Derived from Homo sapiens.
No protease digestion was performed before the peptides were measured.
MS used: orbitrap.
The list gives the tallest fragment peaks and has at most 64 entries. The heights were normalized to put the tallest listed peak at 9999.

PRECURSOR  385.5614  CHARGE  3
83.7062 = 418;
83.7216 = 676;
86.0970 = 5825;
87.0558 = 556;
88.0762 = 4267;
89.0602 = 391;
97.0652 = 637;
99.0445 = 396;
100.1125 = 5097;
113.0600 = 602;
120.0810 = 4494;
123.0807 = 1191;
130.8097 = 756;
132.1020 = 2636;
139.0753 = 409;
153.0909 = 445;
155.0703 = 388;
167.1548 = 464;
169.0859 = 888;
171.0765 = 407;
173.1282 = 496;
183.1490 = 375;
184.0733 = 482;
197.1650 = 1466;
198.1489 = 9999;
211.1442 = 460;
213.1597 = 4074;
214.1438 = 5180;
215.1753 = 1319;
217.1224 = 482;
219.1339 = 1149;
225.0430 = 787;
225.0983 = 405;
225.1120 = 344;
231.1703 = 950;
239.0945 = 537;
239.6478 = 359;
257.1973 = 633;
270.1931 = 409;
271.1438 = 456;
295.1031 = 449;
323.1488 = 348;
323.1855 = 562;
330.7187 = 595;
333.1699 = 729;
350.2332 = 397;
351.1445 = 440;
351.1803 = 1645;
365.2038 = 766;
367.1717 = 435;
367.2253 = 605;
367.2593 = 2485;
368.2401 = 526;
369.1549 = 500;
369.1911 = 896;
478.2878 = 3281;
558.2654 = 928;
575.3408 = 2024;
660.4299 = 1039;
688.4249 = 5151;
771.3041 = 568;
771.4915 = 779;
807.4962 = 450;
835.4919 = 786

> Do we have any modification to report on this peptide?
No, none.

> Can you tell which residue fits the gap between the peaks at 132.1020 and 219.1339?
Spacing 87.0319 -> serine (S), residue mass 87.0320.

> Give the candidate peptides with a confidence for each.
RHALPLFTSL 99%

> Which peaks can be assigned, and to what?
132.1020 = y1, 219.1339 = y2, 365.2038 = b3, 478.2878 = b4, 239.6478 = b4^2, 575.3408 = b5, 688.4249 = b6, 835.4919 = b7, 139.0753 = b2-17^2, 660.4299 = a6, 807.4962 = a7, 86.0970 = immonium L/I, 120.0810 = immonium F

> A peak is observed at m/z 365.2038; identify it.
m/z 365.2038 = b3; the first 3 residues (RHA), charge 1+.

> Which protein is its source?
Protein HID1 (HID1, Q8IV36), residues 243 to 252.

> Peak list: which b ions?
b3, b4, b5, b6 and b7.